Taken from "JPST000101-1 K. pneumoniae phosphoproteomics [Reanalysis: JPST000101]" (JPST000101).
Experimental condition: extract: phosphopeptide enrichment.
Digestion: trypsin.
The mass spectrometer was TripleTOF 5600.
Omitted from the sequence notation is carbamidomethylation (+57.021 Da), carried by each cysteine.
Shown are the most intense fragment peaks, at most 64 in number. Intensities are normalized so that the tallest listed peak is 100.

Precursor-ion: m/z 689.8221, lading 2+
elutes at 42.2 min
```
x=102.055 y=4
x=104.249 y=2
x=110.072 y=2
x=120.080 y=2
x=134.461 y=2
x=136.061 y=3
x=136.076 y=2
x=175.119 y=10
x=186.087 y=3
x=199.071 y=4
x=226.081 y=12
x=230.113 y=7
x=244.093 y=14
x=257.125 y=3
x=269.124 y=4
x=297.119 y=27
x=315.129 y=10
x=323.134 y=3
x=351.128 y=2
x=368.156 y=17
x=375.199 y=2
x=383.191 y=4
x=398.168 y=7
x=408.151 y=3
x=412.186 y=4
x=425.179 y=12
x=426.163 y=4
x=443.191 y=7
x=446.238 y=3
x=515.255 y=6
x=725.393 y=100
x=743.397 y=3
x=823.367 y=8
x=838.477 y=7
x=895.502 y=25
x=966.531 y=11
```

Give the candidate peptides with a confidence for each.
ENAAGIPLS(ph)AAER
Est. probability: 99%
Also possible: nothing close

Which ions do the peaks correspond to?
- 102.055: a(1)
- 175.119: y(1)
- 186.087: internal NA
- 226.081: b(2)-18
- 244.093: b(2)
- 257.125: internal NAA
- 297.119: b(3)-18
- 315.129: b(3)
- 368.156: b(4)-18
- 375.199: y(3)
- 412.186: y(7)^2
- 425.179: b(5)-18
- 426.163: b(5)-17
- 443.191: b(5)
- 446.238: y(4)
- 515.255: y(5)-98
- 725.393: y(7)-98
- 823.367: y(7)
- 838.477: y(8)-98
- 895.502: y(9)-98
- 966.531: y(10)-98

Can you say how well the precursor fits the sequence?
The computed m/z is 689.8218; the error is therefore +0.5 ppm.

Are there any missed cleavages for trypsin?
Missed cleavages: none.

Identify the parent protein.
Mannose-6-phosphate isomerase (manA, A0A483JRT4), residues 112 to 124; number of other genes with the same peptide: 5.